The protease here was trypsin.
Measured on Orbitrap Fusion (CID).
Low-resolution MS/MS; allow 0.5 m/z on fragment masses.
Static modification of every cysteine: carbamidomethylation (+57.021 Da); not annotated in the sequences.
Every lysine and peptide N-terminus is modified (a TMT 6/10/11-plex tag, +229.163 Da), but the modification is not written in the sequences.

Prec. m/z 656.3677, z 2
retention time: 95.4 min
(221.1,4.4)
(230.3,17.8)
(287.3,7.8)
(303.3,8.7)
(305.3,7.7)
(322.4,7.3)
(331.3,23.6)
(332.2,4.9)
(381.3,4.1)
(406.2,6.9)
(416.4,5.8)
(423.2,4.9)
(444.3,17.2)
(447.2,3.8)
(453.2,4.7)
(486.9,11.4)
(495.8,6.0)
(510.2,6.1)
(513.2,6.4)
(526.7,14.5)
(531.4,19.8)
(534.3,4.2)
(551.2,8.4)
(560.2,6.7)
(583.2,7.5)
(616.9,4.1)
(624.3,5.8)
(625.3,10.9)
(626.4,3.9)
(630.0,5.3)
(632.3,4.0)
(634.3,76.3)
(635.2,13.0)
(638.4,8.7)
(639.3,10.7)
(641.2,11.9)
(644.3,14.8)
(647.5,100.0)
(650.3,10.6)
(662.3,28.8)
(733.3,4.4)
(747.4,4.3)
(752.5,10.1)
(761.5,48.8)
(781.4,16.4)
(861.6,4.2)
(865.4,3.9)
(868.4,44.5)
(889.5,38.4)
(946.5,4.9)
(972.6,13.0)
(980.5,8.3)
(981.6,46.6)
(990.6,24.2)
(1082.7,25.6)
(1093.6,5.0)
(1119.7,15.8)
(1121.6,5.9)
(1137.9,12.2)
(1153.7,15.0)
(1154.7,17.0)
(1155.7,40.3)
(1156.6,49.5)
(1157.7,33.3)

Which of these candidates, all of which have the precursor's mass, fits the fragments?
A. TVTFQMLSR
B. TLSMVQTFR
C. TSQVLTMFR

Option B. Matches among the b and y ions: 6 for A, 15 for B and 6 for C.

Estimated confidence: 99%
Marked peaks:
y2 322.4
y3 423.2
y4 551.2
y5 650.3
y6 781.4
y7 868.4
y8 981.6
b1 331.3
b2 444.3
b3 531.4
b4 662.3
b5 761.5
b6 889.5
b7 990.6
b8 1137.9
y2-NH3 305.3
y3-NH3 406.2
y4-NH3 534.3
y5-H2O 632.3
b3-H2O 513.2
b4-H2O 644.3
b7-H2O 972.6
b8-H2O 1119.7
a1 303.3
a2 416.4
a6 861.6
precursor-H2O^2 647.5